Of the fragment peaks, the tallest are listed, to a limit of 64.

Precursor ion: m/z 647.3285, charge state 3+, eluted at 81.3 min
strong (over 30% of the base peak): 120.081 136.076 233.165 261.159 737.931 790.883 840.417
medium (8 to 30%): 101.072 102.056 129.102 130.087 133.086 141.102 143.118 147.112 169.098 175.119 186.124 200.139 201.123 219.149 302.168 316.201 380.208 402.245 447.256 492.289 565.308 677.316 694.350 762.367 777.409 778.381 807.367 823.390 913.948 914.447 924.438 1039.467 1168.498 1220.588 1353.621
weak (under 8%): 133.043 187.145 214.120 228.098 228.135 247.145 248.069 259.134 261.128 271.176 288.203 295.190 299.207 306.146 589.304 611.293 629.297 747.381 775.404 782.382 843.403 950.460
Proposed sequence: IFVGGIK(cam)EDTEEYNLR
Confidence: 55%
Other contenders: IFVGGIKE(cam)DTEEYNLR 30%
The peaks do not settle the modification site.
Taxon: Homo sapiens
Explained peaks (best match): imm. E at 102.056, imm. F at 120.081, imm. Y at 136.076, y1 at 175.119, internal NL-CO at 200.139, internal VGG at 214.120, internal FV-CO at 219.149, internal NL at 228.135, a2 at 233.165, internal FV at 247.145, b2 at 261.159, y2-NH3 at 271.176, y2 at 288.203, internal IK(cam) at 299.207, y3 at 402.245, y4 at 565.308, y10++ at 677.316, y5 at 694.350, y12++ at 762.367, y13++ at 790.883, y6 at 823.390, y14++ at 840.417, y15++ at 913.948, y15++ isotope at 914.447, y7 at 924.438, y8 at 1039.467, y9 at 1168.498, y10 at 1353.621

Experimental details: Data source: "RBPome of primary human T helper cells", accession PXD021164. Source species: Homo sapiens. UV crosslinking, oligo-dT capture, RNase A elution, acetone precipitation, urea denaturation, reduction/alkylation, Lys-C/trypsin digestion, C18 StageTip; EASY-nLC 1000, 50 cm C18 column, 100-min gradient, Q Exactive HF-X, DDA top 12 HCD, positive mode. Peptides were produced with trypsin as the protease. Fragmentation was done with HCD.